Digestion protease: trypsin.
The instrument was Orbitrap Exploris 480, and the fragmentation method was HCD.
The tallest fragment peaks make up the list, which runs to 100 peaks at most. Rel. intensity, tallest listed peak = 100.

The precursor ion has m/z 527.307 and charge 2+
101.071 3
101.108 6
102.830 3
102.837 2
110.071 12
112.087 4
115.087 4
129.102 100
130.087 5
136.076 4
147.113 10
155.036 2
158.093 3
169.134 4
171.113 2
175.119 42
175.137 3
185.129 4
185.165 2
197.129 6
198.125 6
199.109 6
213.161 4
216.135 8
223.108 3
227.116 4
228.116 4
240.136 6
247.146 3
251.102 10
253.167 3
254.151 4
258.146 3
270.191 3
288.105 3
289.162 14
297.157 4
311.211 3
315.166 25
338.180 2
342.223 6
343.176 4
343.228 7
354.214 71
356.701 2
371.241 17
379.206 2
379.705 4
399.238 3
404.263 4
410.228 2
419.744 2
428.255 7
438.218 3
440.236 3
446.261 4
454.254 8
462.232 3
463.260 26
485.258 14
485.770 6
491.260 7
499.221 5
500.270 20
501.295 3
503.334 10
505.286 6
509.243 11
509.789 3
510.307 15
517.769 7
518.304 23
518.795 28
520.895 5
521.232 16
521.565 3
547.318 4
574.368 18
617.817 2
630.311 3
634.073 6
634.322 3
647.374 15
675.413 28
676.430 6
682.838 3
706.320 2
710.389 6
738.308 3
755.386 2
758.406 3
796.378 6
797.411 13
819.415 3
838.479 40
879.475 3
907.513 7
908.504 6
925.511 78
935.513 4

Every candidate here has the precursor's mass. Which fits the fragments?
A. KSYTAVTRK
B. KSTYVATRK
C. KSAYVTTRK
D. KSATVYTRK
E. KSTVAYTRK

Answer: A (KSYTAVTRK). Count the b and y ions that match: 12 for A, 10 for B, 9 for C, 9 for D and 9 for E.

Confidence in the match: 0.99
Peaks accounted for:
  147.113 y1 +K
  404.263 y3 +TR
  503.334 y4 +V
  574.368 y5 +A
  675.413 y6 +T
  838.479 y7 +Y
  419.744 y7(2+)
  925.511 y8 +S
  463.260 y8(2+)
  216.135 b2 +KS
  907.513 b8
  454.254 b8(2+)
  129.102 y1-18
  130.087 y1-17
  198.125 b2-18
  199.109 b2-17
  462.232 b4-18
  101.108 a1
  518.304 p-18(2+)
  518.795 p-17(2+)
  112.087 imm(R-17)
  136.076 imm(Y)